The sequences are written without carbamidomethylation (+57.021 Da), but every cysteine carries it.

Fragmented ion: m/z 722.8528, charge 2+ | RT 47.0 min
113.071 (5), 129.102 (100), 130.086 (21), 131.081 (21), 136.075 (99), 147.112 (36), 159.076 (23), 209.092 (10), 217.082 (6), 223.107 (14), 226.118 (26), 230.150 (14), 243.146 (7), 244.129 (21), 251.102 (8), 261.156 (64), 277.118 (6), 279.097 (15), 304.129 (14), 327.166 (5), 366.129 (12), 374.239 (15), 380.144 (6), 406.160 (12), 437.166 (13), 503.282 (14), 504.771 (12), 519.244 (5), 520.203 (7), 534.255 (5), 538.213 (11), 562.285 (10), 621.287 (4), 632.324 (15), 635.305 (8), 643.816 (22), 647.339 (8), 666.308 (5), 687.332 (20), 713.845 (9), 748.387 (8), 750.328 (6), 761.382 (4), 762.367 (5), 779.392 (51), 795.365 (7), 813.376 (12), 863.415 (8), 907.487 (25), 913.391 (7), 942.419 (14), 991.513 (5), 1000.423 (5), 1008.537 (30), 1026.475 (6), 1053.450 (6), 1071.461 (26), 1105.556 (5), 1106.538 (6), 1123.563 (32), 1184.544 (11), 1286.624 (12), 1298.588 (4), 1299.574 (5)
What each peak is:
147.112: y(1) +K
261.156: y(2) +N
374.239: y(3) +I
503.282: y(4) +E
632.324: y(5) +E
779.392: y(6) +F
907.487: y(7) +K
1008.537: y(8) +T
504.771: y(8)²⁺
1123.563: y(9) +D
562.285: y(9)²⁺
1286.624: y(10) +Y
643.816: y(10)²⁺
687.332: y(11)²⁺ +S
159.076: b(2) +AS
437.166: b(4) +YD
538.213: b(5) +T
666.308: b(6) +K
813.376: b(7) +F
942.419: b(8) +E
1071.461: b(9) +E
1184.544: b(10) +I
1298.588: b(11) +N
129.102: y(1)-H2O
130.086: y(1)-NH3
243.146: y(2)-H2O
244.129: y(2)-NH3
761.382: y(6)-H2O
762.367: y(6)-NH3
991.513: y(8)-NH3
1105.556: y(9)-H2O
1106.538: y(9)-NH3
635.305: y(10)-NH3²⁺
304.129: b(3)-H2O
520.203: b(5)-H2O
795.365: b(7)-H2O
1053.450: b(9)-H2O
131.081: a(2)
713.845: precursor-H2O²⁺
217.082: internal DT
223.107: internal SY-CO
230.150: internal TK
251.102: internal SY
277.118: internal FE
279.097: internal YD
366.129: internal SYD
380.144: internal YDT
406.160: internal FEE
519.244: internal FEEI
534.255: internal KFEE
136.075: imm(Y)
Top candidate: ASYDTKFEEINK (confidence 0.99)
Chemical formula: C64H97N15O23
Theoretical neutral mass: 1443.6882 Da
Matched intensity: 90%
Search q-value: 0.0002
Observed mass: 1443.691 Da

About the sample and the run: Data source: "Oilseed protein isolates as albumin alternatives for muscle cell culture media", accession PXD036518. Recorded for this sample: organism: Glycine max; material: soybean protein isolate; extract: alkaline extraction, acid precipitation, soluble at pH 7.2, ultrafiltration 3 kDa. Cleavage enzyme: trypsin. Fragment spectra were generated by HCD and measured on Orbitrap Exploris 480.